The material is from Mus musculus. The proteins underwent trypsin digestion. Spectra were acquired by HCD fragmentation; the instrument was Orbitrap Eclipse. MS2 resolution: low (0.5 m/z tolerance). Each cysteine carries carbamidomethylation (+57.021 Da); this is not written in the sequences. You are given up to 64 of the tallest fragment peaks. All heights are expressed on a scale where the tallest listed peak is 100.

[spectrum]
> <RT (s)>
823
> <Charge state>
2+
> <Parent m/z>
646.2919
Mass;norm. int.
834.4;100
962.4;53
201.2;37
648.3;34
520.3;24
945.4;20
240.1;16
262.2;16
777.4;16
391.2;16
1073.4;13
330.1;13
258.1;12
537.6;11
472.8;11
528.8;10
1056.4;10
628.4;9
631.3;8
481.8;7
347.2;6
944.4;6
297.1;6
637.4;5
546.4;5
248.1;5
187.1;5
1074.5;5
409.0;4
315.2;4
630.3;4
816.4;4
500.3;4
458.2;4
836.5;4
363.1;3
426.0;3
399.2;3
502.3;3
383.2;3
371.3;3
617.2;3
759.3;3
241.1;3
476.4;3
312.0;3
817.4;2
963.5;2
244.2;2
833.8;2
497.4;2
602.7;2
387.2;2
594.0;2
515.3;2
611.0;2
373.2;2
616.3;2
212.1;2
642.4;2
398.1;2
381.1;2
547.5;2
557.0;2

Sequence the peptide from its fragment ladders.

The precursor's neutral mass is 1290.569 Da, given m/z 646.2919 and charge 2+.

y series | from C-terminus | start H2O + H+ (19.018):
y2 262.2: +243.2 = a gap, perhaps D + K/Q, or E + N, or G + W, or R + S
y3 391.2: +129.0 = E
y4 520.3: +129.1 = E
y5 648.3: +128.0 = K/Q
y6 777.4: +129.1 = E
y7 834.4: +57.0 = G
y8 962.4: +128.0 = K/Q
Delta mass, final y ion to intact peptide (MH+): 329.2 = a gap that this step does not resolve

b series, read from the N-terminus, beginning at a proton (1.007):
b2 201.2: +200.2 = a gap, perhaps A + E, or L/I + S, or T + V
b3 330.1: +128.9 = E
b4 458.2: +128.1 = K/Q
b5 515.3: +57.1 = G

Putting the steps together: {200.2}E(K/Q)GE(K/Q)EE{243.2}. This is not a full sequence.

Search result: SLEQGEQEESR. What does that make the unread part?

SL accounts for the 200.2 gap (calc. 200.116).
SR accounts for the 243.2 gap (calc. 243.133).
Peptide mass: 1290.569 Da (calculated).

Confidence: 0.99
Peak assignments: b2 (201.2), y2-H2O (244.2), y2 (262.2), b3 (330.1), y3-H2O (373.2), y3 (391.2), b4 (458.2), y8-H2O 2+ (472.8), y8 2+ (481.8), y4-H2O (502.3), b5 (515.3), y4 (520.3), y9 2+ (546.4), a6 (616.3), y5-H2O (630.3), y5-NH3 (631.3), parent-H2O 2+ (637.4), y5 (648.3), y6-H2O (759.3), y6 (777.4), y7-H2O (816.4), y7 (834.4), y8-H2O (944.4), y8-NH3 (945.4), y8 (962.4), y8 iso1 (963.5), y9-H2O (1073.4)